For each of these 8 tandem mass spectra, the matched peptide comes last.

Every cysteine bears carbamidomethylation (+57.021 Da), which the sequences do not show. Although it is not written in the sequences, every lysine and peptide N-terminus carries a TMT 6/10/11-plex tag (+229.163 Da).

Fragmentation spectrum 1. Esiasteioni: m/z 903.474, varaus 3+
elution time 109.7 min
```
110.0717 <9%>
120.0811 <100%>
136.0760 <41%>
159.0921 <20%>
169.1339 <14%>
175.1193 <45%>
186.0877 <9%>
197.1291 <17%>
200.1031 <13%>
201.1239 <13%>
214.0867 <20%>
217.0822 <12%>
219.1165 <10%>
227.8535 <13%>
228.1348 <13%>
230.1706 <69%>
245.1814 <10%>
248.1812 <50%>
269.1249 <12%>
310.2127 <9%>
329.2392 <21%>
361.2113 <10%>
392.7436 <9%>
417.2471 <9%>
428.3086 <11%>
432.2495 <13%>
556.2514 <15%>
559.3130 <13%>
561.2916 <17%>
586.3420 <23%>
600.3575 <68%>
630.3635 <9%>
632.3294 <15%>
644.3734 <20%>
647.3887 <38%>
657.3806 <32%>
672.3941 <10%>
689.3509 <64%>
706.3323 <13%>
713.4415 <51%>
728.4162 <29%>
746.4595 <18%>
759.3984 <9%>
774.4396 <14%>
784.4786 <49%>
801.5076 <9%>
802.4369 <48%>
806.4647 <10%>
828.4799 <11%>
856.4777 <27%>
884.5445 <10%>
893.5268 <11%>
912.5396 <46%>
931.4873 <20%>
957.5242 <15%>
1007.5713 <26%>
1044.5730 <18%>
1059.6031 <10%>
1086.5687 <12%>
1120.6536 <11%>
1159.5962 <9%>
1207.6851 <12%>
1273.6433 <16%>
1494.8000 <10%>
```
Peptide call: NLEAAQTEQGTESINFVPVIYR
P(correct): 99%
Theoretical neutral mass: 2707.4020 Da
Fragment annotation: y1 175.1193, y5 647.3887, y6 746.4595, y7 893.5268, y8 1007.5713, y9 1120.6536, y10 1207.6851, y13 1494.8000, b3 586.3420, b4 657.3806, b5 728.4162, b6 856.4777, b7 957.5242, b8 1086.5687, y5-NH3 630.3635, a6 828.4799, int. PVI 310.2127, imm. F 120.0811, imm. Y 136.0760, whole tag 230.1706

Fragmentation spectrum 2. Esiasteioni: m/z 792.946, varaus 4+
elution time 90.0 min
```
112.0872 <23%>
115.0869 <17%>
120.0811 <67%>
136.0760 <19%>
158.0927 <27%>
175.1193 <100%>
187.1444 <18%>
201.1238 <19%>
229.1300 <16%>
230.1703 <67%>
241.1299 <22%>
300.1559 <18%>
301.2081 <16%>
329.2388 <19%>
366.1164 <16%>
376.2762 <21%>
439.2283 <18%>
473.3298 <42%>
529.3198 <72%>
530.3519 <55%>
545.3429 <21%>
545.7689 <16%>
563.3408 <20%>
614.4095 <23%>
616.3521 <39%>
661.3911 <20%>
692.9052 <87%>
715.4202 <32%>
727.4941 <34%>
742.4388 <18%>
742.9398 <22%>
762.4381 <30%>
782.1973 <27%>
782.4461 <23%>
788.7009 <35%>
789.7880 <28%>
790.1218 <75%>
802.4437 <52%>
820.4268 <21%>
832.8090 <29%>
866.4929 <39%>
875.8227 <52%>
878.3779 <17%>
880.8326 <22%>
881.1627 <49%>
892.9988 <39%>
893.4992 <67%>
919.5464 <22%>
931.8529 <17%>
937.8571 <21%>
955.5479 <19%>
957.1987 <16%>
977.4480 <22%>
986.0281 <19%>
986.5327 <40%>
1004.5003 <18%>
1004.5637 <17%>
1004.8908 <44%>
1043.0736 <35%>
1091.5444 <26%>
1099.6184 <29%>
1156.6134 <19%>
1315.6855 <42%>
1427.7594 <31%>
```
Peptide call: AIDSVTRLLADVTLRPTLSDQEVSLAR
P(correct): 90%
Theoretical neutral mass: 3167.7717 Da
Fragment annotation: y1 175.1193, y5 545.3429, y7 802.4437, y9 1004.5003, y12 1315.6855, y16^2 892.9988, y18^2 986.0281, y24^3 880.8326, b1 301.2081, b3 529.3198, b4 616.3521, b5 715.4202, b11^2 692.9052, b12^2 742.4388, b20^3 789.7880, y1-NH3 158.0927, y2-NH3 229.1300, b7-NH3 955.5479, prec-NH3^4 788.7009, int. LAD 300.1559, imm. R-NH3 112.0872, whole tag 230.1703, b12^2 13C 742.9398, b20^3 13C 790.1218, y24^3 13C 881.1627, y16^2 13C 893.4992, y18^2 13C 986.5327

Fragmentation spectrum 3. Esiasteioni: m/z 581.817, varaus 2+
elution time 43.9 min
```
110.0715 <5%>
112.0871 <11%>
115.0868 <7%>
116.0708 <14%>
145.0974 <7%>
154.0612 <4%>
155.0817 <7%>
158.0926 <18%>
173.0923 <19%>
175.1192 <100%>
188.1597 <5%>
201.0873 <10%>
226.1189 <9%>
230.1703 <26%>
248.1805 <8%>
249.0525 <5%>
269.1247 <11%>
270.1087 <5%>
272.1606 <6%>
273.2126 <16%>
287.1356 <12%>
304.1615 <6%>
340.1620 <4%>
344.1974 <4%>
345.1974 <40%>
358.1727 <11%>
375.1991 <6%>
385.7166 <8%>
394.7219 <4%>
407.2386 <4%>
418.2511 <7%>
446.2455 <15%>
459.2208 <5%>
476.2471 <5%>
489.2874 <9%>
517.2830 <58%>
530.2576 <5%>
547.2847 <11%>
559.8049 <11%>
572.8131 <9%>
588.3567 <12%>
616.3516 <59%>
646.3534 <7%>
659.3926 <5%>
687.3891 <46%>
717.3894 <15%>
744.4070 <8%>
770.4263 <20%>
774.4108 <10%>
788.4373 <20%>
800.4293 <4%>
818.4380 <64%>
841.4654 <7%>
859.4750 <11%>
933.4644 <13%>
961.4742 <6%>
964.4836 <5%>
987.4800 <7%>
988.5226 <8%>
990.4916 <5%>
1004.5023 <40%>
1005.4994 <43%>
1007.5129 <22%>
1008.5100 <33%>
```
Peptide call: DTAVATAER
P(correct): 99%
Theoretical neutral mass: 1161.6193 Da
Fragment annotation: y1 175.1192, y2 304.1615, y3 375.1991, y4 476.2471, y5 547.2847, y6 646.3534, y7 717.3894, y8 818.4380, b1 345.1974, b2 446.2455, b3 517.2830, b4 616.3516, b5 687.3891, b6 788.4373, b7 859.4750, b8 988.5226, y1-NH3 158.0926, y2-NH3 287.1356, y3-NH3 358.1727, y4-NH3 459.2208, y5-NH3 530.2576, y8-H2O 800.4293, b6-H2O 770.4263, b7-H2O 841.4654, a2 418.2511, a3 489.2874, a4 588.3567, a5 659.3926, prec-H2O^2 572.8131, int. TA-CO 145.0974, int. TA-H2O 155.0817, int. TA 173.0923, int. AE 201.0873, int. TAV 272.1606, imm. R-NH3 112.0871, whole tag 230.1703

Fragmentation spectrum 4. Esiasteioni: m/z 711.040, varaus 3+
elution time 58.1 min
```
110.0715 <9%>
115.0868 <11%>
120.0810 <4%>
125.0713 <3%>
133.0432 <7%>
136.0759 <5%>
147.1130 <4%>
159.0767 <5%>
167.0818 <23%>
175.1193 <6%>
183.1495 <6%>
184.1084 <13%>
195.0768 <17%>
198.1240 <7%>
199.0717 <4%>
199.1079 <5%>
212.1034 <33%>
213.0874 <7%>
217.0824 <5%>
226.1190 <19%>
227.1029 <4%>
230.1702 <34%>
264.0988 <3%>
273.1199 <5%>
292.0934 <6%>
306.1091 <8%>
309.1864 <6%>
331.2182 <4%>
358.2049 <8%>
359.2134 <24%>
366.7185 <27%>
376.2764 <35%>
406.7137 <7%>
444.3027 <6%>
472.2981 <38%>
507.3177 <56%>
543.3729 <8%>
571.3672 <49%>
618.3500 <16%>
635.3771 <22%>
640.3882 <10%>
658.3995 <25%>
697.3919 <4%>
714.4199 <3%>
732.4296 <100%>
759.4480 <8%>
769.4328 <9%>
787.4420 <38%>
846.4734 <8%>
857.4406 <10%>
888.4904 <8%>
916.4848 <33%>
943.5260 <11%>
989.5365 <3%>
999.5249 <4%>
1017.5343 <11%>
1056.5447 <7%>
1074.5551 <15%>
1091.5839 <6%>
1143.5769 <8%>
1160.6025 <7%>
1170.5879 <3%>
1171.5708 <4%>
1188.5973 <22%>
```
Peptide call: ELVSEETGNPNPQMK
P(correct): 99%
Theoretical neutral mass: 2130.1033 Da
Fragment annotation: y1 376.2764, y2 507.3177, y3 635.3771, y4 732.4296, y4^2 366.7185, y5 846.4734, y6 943.5260, b1 359.2134, b2 472.2981, b3 571.3672, b4 658.3995, b5 787.4420, b6 916.4848, b7 1017.5343, b8 1074.5551, b9 1188.5973, y3-NH3 618.3500, y4-H2O 714.4199, y4-NH3^2 358.2049, b4-H2O 640.3882, b5-H2O 769.4328, b7-H2O 999.5249, b8-H2O 1056.5447, b9-H2O 1170.5879, b9-NH3 1171.5708, a1 331.2182, a2 444.3027, a3 543.3729, a5 759.4480, a6 888.4904, a7 989.5365, a9 1160.6025, int. TG 159.0767, int. NP-CO 184.1084, int. PQ-CO 198.1240, int. SE-H2O 199.0717, int. NP 212.1034, int. SE 217.0824, int. PQ 226.1190, int. TGN 273.1199, whole tag 230.1702

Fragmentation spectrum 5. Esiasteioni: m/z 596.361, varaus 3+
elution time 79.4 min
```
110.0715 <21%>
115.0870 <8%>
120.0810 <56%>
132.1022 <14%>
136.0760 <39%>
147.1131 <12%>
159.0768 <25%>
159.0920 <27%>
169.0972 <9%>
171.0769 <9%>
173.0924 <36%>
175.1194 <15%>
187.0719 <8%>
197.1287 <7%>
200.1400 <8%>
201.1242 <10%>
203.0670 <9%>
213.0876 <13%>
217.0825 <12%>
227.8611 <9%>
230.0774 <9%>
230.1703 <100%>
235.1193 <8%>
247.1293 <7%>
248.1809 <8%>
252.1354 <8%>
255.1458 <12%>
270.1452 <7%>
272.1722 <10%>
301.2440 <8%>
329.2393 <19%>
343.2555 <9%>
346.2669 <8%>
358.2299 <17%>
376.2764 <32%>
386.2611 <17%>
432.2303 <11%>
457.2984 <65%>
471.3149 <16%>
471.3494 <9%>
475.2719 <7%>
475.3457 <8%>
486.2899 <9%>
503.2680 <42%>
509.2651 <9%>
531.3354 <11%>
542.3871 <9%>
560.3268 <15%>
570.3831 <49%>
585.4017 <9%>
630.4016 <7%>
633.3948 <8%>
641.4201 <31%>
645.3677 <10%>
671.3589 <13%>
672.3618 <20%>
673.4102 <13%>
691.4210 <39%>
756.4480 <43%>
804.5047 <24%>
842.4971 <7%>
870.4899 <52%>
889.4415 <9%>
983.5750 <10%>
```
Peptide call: VQLADNLLKSDI
P(correct): 99%
Theoretical neutral mass: 1786.0606 Da
Fragment annotation: y1 132.1022, y2 247.1293, y4 691.4210, y5 804.5047, b1 329.2393, b2 457.2984, b3 570.3831, b4 641.4201, b5 756.4480, b6 870.4899, b7 983.5750, y4-H2O 673.4102, a1 301.2440, a3 542.3871, a6 842.4971, int. KSD 560.3268, whole tag 230.1703

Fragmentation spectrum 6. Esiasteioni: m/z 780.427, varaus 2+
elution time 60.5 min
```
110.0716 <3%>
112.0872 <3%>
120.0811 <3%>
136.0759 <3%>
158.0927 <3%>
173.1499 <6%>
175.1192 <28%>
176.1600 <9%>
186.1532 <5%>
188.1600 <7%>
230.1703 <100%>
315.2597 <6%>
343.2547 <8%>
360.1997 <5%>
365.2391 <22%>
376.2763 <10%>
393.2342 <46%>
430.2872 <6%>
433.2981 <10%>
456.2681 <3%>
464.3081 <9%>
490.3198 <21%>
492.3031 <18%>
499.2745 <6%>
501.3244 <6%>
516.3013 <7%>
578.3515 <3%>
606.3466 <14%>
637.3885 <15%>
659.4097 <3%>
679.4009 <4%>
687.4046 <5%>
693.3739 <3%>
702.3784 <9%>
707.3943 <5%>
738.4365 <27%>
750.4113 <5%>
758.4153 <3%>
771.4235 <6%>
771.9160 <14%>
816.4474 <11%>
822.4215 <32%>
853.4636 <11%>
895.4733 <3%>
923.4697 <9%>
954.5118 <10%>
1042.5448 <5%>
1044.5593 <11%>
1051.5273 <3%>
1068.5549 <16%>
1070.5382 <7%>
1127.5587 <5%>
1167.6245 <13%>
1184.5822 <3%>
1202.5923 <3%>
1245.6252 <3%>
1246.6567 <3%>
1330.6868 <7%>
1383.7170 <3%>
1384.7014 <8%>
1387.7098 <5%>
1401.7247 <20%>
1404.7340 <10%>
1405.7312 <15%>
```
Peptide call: LSAWEIDQGRR
P(correct): 99%
Theoretical neutral mass: 1558.8419 Da
Fragment annotation: y1 175.1192, y4 516.3013, b1 343.2547, b2 430.2872, b3 501.3244, b4 687.4046, b5 816.4474, b7 1044.5593, b10^2 693.3739, y1-NH3 158.0927, y4-NH3 499.2745, a1 315.2597, a4 659.4097, prec-H2O^2 771.4235, prec-NH3^2 771.9160, imm. R-NH3 112.0872, whole tag 230.1703

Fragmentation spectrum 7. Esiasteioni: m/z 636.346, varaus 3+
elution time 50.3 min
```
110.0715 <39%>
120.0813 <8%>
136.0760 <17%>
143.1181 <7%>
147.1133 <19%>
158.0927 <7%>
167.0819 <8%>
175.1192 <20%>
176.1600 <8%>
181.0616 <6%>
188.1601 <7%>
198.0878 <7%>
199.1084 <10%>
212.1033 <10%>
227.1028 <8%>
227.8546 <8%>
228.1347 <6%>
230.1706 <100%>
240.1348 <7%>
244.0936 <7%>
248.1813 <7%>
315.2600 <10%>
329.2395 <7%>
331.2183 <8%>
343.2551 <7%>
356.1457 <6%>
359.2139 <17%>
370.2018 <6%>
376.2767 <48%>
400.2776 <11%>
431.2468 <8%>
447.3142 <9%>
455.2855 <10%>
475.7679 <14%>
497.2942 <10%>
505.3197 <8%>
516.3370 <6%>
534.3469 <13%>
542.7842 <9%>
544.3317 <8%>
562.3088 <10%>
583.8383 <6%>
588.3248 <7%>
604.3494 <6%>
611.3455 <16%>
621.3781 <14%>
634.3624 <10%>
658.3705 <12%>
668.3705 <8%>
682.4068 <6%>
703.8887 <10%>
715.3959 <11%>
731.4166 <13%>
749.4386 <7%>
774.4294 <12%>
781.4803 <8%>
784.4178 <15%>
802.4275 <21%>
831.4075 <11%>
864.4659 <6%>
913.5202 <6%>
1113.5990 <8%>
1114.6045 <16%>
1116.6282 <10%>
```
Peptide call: SGGLNGSIQDQSSAK
P(correct): 99%
Theoretical neutral mass: 1906.0162 Da
Fragment annotation: y1 376.2767, y2 447.3142, y3 534.3469, y4 621.3781, y5 749.4386, y6 864.4659, b3 431.2468, b4 544.3317, b5 658.3705, b6 715.3959, b7 802.4275, y3-H2O 516.3370, y4-NH3 604.3494, b7-H2O 784.4178, a7 774.4294, int. GGL 228.1347, whole tag 230.1706

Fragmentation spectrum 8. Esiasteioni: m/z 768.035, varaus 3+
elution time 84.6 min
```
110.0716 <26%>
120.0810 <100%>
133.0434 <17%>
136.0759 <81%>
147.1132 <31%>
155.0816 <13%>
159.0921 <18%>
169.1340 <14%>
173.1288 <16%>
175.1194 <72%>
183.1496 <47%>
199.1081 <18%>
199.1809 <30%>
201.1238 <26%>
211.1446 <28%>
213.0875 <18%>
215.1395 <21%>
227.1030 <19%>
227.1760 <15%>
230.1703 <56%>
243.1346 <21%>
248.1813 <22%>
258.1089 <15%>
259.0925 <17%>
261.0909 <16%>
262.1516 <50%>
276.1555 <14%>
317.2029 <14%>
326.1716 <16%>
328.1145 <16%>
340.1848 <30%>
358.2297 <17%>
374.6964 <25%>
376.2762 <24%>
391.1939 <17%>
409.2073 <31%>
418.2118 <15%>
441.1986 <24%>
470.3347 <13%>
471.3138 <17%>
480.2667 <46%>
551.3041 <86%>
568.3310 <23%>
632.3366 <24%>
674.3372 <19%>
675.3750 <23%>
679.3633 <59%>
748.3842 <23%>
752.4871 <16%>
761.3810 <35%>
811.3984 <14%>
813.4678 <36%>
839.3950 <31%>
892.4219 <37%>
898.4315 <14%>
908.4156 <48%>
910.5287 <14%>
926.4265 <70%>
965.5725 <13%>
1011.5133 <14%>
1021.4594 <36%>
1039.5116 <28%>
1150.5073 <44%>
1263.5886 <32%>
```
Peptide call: SYAQCSLLEEMEQIESR
P(correct): 99%
Theoretical neutral mass: 2301.0820 Da
Fragment annotation: y1 175.1194, y2 262.1516, y3 391.1939, y5 632.3366, y6 761.3810, y7 892.4219, y8 1021.4594, y9 1150.5073, y10 1263.5886, b1 317.2029, b2 480.2667, b3 551.3041, b4 679.3633, b5 839.3950, b6 926.4265, b7 1039.5116, b6-H2O 908.4156, a5 811.3984, a6 898.4315, a7 1011.5133, int. SL-CO 173.1288, int. LL-CO 199.1809, int. SL 201.1238, int. LE-CO 215.1395, int. LL 227.1760, int. LE 243.1346, int. EQ 258.1089, int. EE 259.0925, int. EM 261.0909, imm. C(cam) 133.0434, imm. Y 136.0759, whole tag 230.1703

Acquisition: Sample source (organism): Drosophila melanogaster. Experimental condition: extract: iPOND streptavidin pull-down of EdU-labelled nascent chromatin; multiplexed conditions: EdU pulse and thymidine chase replicates. Proteolysis: trypsin. Fragmentation by HCD.